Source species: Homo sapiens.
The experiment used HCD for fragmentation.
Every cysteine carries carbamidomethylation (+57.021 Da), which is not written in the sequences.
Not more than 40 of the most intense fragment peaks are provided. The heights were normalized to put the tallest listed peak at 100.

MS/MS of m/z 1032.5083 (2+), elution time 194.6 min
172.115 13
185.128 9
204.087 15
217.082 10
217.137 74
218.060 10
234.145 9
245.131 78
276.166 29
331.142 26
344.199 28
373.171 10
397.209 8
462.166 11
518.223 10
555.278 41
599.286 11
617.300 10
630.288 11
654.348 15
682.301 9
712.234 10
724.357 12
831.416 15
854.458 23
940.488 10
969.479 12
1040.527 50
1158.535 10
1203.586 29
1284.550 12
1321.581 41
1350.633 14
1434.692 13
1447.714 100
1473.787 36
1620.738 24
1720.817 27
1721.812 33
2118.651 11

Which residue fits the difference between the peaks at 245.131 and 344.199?
The gap amounts to 99.068; the matching residue is valine (V) at residue mass 99.068.

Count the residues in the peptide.
19 residues.

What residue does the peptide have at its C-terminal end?
The residue is lysine (K).

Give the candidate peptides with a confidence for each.
MLVGDTPFYADSLVGTYSK
Posterior probability: 99%

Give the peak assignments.
217.082 int. DT, 217.137 a2, 234.145 y2, 245.131 b2, 344.199 b3, 373.171 int. VGDT, 397.209 y3, 555.278 y5, 599.286 b6-H2O, 617.300 b6, 654.348 y6, 724.357 y13²⁺, 854.458 y8, 969.479 y9, 1040.527 y10, 1203.586 y11, 1350.633 y12, 1447.714 y13, 1720.817 y16, 1721.812 y16 iso1

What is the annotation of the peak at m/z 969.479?
The peak at m/z 969.479 is the ion y9, which here means the last 9 residues (DSLVGTYSK), charge 1+.